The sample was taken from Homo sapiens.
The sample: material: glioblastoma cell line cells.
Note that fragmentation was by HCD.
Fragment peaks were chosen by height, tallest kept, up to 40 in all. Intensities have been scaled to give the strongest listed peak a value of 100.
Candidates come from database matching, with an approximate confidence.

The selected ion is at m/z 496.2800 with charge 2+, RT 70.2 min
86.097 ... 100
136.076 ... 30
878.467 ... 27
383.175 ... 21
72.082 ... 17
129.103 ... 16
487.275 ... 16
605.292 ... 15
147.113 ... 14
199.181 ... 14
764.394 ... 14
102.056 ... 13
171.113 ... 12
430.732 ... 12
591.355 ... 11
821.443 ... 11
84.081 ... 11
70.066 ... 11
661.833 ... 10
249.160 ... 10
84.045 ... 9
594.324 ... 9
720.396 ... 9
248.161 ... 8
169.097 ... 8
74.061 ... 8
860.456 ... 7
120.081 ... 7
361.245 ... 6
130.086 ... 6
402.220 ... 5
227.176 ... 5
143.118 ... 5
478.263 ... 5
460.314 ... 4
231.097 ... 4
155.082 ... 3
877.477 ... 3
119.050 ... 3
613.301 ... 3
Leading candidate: LGTEMVITK
P(correct): 0.99
Mods: none; Formula: C43H78N10O14S; Intensity explained: 67%; Protein: T-box transcription factor TBX2 (TBX2, Q13207); Residues: 121-129; Organism: Homo sapiens; Stretches of unproven order: none
Fragment ions: y1+ 147.11, y2+ 248.16, y3+ 361.25, y4+ 460.31, y5+ 591.36, y6+ 720.40, y7+ 821.44, y8+ 878.47, b2+ 171.11, y1-H2O+ 129.10, y1-NH3+ 130.09, y7-H2O++ 402.22, y8-H2O+ 860.46, y8-H2O++ 430.73, b6-H2O+ 613.30, a2+ 143.12, precursor-H2O++ 487.28, int. TE 231.10, immonium V 72.08, immonium T 74.06, immonium E-H2O 84.05, immonium K-NH3 84.08, immonium L/I 86.10, immonium E 102.06